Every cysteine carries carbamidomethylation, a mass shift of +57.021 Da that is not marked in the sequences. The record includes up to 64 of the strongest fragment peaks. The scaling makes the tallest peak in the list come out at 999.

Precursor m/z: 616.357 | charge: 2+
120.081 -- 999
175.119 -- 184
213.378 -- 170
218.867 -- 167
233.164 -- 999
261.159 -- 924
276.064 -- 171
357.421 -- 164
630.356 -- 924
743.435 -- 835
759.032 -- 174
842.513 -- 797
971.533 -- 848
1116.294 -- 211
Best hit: LFEVITLSGPR (99%)
Formula: C57H94N14O16; Theoretical neutral mass: 1230.6972 Da; Intensity explained: 86%; From protein: Unconventional myosin-VIIb (MYO7B, Q6PIF6); Position in protein: 1411-1421; Organism: Homo sapiens; Precursor neutral mass: 1230.699 Da
Peak identities: 120.081 is Imm-F; 175.119 is y1; 233.164 is a2; 261.159 is b2; 630.356 is y6; 743.435 is y7; 842.513 is y8; 971.533 is y9

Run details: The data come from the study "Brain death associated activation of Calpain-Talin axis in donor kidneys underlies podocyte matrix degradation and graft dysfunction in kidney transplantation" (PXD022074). The sample was taken from Homo sapiens. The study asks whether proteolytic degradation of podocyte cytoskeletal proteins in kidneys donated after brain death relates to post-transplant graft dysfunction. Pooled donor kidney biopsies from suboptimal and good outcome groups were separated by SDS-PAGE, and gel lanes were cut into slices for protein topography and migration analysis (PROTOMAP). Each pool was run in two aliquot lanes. Experimental condition: run type: fraction series; material: kidney cortex biopsy, pooled; fraction: gel slice 03. Peptides were produced with trypsin as the protease. The mass spectrometer was Q Exactive HF.